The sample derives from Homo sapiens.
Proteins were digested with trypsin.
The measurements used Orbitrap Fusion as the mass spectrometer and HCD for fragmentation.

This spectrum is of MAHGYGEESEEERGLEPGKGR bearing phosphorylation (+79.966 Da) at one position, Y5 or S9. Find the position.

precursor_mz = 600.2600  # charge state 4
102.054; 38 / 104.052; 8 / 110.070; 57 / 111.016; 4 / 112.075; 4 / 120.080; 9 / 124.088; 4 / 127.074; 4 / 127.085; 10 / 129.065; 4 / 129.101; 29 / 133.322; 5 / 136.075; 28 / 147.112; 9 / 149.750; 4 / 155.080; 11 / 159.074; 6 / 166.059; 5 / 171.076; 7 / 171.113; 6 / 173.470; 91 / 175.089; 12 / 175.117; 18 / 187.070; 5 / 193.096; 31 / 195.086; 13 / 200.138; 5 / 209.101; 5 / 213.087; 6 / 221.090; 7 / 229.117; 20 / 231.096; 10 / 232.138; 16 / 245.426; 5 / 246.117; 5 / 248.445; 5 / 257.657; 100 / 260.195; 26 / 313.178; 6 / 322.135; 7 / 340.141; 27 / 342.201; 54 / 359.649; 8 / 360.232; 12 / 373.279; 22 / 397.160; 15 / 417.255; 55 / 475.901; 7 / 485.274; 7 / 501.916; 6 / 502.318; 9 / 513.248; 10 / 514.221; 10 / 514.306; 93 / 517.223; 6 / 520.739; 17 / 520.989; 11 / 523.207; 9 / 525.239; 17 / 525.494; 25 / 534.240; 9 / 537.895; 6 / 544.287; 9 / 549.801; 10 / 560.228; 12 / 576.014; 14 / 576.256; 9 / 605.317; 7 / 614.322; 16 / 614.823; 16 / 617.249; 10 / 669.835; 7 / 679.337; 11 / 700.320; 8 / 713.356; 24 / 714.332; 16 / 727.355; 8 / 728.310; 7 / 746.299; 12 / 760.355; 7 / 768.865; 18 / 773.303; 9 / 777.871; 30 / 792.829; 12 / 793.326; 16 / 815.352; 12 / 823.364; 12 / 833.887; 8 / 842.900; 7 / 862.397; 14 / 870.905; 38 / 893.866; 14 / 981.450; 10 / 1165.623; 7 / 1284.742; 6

With the modification on S9 there is a fit to b5 at 560.228, b6 at 617.249 and b7 at 746.299; with it on Y5 there is not. The peptide is MAHGYGEES[Phospho]EEERGLEPGKGR, with the modification on S9.

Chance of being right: 0.99
Peaks accounted for:
m/z 175.12: y1
m/z 232.14: y2
m/z 360.23: y3
m/z 417.26: y4
m/z 514.31: y5
m/z 257.66: y5++
m/z 485.27: y9++
m/z 549.80: y10++
m/z 614.32: y11++
m/z 340.14: b3
m/z 397.16: b4
m/z 560.23: b5
m/z 617.25: b6
m/z 746.30: b7
m/z 313.18: y6-H2O++
m/z 605.32: y11-H2O++
m/z 669.84: y12-H2O++
m/z 713.36: y13-H3PO4++
m/z 777.87: y14-H3PO4++
m/z 870.91: y16-H3PO4++
m/z 322.14: b3-H2O
m/z 893.87: b16-H3PO4++
m/z 175.09: a2
m/z 127.09: int PG-CO
m/z 155.08: int PG
m/z 159.07: int GE-CO
m/z 171.11: int GL
m/z 187.07: int GE
m/z 193.10: int GY-CO
m/z 195.09: int HG
m/z 209.10: int AH
m/z 221.09: int GY
m/z 102.05: imm E
m/z 104.05: imm M
m/z 110.07: imm H
m/z 136.08: imm Y
m/z 614.82: y11++ isotope